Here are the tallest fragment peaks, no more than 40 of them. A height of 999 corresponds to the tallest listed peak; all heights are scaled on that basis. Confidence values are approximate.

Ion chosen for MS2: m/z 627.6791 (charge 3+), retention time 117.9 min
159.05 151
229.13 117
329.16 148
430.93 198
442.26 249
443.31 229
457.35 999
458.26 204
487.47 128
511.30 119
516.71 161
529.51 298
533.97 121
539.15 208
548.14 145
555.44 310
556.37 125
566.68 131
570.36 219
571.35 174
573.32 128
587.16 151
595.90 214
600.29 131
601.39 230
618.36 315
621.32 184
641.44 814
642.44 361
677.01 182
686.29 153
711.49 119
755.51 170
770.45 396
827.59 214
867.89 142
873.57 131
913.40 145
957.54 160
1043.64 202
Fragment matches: 159.05 [Imm-W], 229.13 [y2-NH3 or y4 2+], 329.16 [b3], 442.26 [b4], 457.35 [y4], 458.26 [y4 M+1], 555.44 [b5], 570.36 [y5], 641.44 [y6], 711.49 [a7 or y13-H2O 2+], 770.45 [y7], 1043.64 [y9]
Assignment: SIQLISPVSWEAIPNAR, 99%
Mods: none
Monoisotopic mass: 1880.0156 Da
Cleavages seen: 8 of 16
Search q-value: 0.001
Source protein: Cleavage and polyadenylation specificity factor subunit 1 (CPSF1, Q10570)
Residues: 1075-1091
Organism: Homo sapiens
Observed mass: 1880.015 Da
Order not fixed by the main ion series: S1-Q3, S6-V8, S9-W10, P14-R17

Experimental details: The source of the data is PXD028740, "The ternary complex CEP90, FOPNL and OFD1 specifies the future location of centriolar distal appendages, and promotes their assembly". The sample was sourced from Homo sapiens. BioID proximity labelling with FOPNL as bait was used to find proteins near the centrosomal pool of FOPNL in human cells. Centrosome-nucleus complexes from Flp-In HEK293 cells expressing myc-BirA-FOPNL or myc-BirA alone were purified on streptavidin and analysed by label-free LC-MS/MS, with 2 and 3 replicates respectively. Conditions of this sample: strain: HEK293 Flp-In T-REx; material: centrosome-nucleus complexes; extract: streptavidin pull-down (BioID). For digestion, trypsin was used. The measurements used Orbitrap Fusion as the mass spectrometer and CID for fragmentation. Fragment masses are of low resolution, good to about 0.5 m/z.